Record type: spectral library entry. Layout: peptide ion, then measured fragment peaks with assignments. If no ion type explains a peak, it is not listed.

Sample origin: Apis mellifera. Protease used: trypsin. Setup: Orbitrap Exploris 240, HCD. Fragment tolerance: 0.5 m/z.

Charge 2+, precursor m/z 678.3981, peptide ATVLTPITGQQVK
[
129.15,19.5 <y1-H2O>
130.18,24.5 <y1-NH3>
147.18,21.7 <y1>
155.15,21.3 <b2-H2O>
173.15,48.7 <b2>
254.22,100.0 <b3-H2O>
272.20,21.4 <b3>
356.25,21.3 <y3-H2O>
357.28,23.2 <a4 or y3-NH3>
385.19,18.4 <b4>
559.33,20.1 <y5>
660.38,29.6 <y6>
870.61,50.3 <y8>
]
Certainty: 0.99